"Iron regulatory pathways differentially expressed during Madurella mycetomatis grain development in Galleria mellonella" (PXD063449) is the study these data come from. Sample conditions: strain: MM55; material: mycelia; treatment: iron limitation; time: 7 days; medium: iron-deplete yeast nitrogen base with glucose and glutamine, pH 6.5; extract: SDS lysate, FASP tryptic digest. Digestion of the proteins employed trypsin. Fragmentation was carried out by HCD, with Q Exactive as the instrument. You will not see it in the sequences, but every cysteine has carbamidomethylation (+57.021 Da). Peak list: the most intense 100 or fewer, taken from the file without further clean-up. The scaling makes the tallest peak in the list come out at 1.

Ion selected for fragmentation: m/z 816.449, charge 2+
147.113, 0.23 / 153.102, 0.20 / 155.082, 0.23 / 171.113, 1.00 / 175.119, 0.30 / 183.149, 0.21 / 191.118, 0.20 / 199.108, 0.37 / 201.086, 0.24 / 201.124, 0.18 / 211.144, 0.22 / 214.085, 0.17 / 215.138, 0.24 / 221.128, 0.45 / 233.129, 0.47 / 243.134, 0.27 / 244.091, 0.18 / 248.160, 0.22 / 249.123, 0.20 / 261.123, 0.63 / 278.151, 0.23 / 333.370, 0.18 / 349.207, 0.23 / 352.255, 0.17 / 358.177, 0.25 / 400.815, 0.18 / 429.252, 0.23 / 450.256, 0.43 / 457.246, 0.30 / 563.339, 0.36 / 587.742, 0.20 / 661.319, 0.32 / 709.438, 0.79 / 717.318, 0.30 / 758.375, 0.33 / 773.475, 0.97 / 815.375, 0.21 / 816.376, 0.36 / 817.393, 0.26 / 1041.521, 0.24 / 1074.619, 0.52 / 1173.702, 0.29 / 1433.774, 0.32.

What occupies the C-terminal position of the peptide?
Lysine, i.e. K.

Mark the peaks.
y1 (147.113) | a2 (171.113) | b2 (199.108) | y2 (248.160) | b3-H2O (278.151) | y3 (349.207) | int PPY (358.177) | y4 (450.256) | int PPYV (457.246) | y5 (563.339) | int PYVTAE (661.319) | y7 (773.475) | y13 (1433.774)

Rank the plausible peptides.
1) TPPYVTAEPIITTTK [confident, 99%]

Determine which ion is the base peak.
The peak at m/z 171.113 is assigned to a2, which represents the first 2 residues (TP), charge 1+, minus CO.

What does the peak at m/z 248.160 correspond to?
The peak at m/z 248.160 comes from y2, that is, the last 2 residues (TK), charge 1+.

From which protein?
[Pyruvate dehydrogenase [acetyl-transferring]]-phosphatase 1, mitochondrial (MMYC01_205533, A0A175W3M9), residues 421 to 435.